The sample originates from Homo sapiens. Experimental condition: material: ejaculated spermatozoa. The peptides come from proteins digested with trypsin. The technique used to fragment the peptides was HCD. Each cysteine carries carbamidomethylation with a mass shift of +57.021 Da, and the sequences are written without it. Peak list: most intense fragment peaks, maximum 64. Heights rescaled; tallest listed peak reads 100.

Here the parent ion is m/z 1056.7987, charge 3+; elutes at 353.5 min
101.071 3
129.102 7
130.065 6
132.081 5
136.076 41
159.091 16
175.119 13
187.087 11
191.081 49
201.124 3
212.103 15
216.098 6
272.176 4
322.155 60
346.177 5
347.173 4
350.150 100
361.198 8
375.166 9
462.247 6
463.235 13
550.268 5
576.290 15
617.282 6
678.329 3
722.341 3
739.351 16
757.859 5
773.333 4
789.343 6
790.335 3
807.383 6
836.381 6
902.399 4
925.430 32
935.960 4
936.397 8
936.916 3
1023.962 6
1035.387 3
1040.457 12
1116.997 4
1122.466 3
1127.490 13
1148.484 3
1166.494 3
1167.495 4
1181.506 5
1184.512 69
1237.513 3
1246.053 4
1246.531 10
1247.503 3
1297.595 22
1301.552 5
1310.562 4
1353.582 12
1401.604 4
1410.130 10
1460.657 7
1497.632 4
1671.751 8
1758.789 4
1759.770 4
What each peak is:
b2	350.150
y9	1184.512
a2	322.155
Imm-Y	136.076
y6	925.430
y10	1297.595
Imm-W	159.091
y5	739.351
y4	576.290
int(PN)	212.103
y8	1127.490
b3	463.235
y1	175.119
y22^2	1353.582
y7	1040.457
y23^2	1410.130
int(PNY)	375.166
y2	361.198
y13	1671.751
y11	1460.657
y3	462.247
y16^2	1023.962
int(SQ)	216.098
y13^2	836.381
b10-17^2	617.282
y19^2	1181.506
y21-17^2	1301.552
b4	550.268
y18^2	1116.997
y23-17^2	1401.604
b12	1497.632
y9-17	1167.495
y14	1758.789
Imm-Q	101.071
b6-17	790.335
y9-18	1166.494
int(LS)	201.124
b9	1122.466
y20-17^2	1237.513
b5	678.329
Proposed peptides:
1. YWLSQEEADKCSPNYLGSDWYNTWR, probability 0.99
PTMs: only the fixed ones; Elemental formula: C143H194N36O45S; Mass error: +0.7 ppm; Intensity explained: 78%; Source protein: Sperm microtubule inner protein 6 (SPMIP6, Q8NCR6); Species: Homo sapiens; Order not fixed by the main ion series: Y1-W2, A8-D9, K10-C11, P13-N14